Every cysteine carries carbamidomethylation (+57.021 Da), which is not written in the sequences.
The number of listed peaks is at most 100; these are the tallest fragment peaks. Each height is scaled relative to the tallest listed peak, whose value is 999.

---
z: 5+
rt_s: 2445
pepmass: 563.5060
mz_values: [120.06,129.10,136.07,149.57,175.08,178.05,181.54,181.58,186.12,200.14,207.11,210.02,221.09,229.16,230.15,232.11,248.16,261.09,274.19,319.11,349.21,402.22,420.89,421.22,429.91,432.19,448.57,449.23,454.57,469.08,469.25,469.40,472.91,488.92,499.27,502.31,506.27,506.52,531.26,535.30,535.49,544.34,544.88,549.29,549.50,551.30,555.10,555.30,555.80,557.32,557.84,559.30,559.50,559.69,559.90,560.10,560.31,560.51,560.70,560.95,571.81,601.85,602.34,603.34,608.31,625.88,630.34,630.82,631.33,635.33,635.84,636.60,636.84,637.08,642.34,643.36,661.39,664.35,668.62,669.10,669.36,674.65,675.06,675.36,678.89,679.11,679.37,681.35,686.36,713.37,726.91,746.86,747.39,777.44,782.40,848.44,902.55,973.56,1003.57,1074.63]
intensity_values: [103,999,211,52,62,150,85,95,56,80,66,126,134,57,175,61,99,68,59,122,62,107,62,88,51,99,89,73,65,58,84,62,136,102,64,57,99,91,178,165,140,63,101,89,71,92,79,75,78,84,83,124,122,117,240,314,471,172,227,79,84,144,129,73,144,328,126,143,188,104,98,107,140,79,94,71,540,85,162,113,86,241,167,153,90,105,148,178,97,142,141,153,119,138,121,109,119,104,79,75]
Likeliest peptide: AAKMEVKKCVDTMAYEKRVLITKT (very high, 99%)
Modifications: only the fixed ones
Formula: C122H213N33O36S3
Theoretical neutral mass: 2812.5013 Da
Share of listed intensity explained: 30%
Bond coverage: 12 of 23
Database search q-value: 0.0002
Source protein: Secretoglobin family 1D member 1 (SCGB1D1, O95968)
Taxon: Homo sapiens
Precursor neutral mass: 2812.494 Da
Residues whose order the peaks leave open: A1-K3, K7-D11, E16-I21
Assignments:
661.39: y11^2
625.88: y10^2
560.10: precursor-NH3^5
559.90: precursor-H2O^5
136.07: imm. Y
631.33: b11^2 iso1
531.26: b5
681.35: b12^2
230.15: y2-H2O
746.86: b13^2
630.82: b11^2
726.91: y12^2
777.44: y13^2
630.34: b6
782.40: b14^2
848.44: y21^3
402.22: b4
120.06: y1
248.16: y2
421.22: b11^3 iso1
454.57: b12^3
544.34: y9^2
349.21: y3
420.89: b11^3

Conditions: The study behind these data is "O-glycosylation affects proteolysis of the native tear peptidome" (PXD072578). Sample origin: Homo sapiens. Conditions of this sample: material: tear fluid; extract: endogenous peptides (10 kDa filtrate). Digestion enzyme: none used. Acquisition: HCD on Orbitrap Eclipse.